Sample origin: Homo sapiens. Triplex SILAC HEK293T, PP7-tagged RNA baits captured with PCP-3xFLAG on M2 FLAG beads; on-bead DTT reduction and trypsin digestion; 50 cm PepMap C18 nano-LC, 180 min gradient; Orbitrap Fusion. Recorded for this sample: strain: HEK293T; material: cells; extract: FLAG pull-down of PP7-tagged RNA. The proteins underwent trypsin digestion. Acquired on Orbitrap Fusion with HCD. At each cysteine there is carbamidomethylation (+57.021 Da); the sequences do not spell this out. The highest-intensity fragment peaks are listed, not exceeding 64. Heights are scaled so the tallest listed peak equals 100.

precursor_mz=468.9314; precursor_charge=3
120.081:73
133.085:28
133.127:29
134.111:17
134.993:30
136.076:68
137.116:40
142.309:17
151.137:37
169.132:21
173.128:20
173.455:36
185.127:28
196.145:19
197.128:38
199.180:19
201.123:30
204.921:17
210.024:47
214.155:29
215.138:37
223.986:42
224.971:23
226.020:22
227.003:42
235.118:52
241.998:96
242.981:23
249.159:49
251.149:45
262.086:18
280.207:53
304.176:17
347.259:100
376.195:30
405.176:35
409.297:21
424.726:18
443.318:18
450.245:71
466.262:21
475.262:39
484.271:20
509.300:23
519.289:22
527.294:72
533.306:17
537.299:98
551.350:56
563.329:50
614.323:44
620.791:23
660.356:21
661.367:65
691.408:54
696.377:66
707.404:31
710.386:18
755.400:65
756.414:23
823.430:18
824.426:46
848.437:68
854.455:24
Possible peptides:
- K[Label:2H(4)]FGEAIGM[Oxidation]GFPVK[Label:2H(4)] (prob. 0.99)
PTMs: a SILAC label on K1, oxidation on M8 and a SILAC label on K13
Molecular formula: C65H93[2H]8N15O17S
Theoretical neutral mass: 1403.7723 Da
Precursor mass error: +0.1 ppm
Backbone bonds with an ion: 7 of 12
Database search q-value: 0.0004
Source protein: General transcription factor II-I (GTF2I, P78347)
Protein positions: 879-891
Taxon: Homo sapiens
Observed mass: 1403.772 Da
Matched peaks: 347.259 (y3), 537.299 (b5), 120.081 (imm F), 755.400 (y7), 551.350 (y5), 691.408 (y7-CH4SO), 151.137 (y1), 405.176 (int FGEA), 707.404 (b7), 133.127 (y1-H2O), 854.455 (b8), 509.300 (a5), 519.289 (b5-H2O), 466.262 (b4), 262.086 (int GM[Oxidation]G), 134.111 (y1-NH3)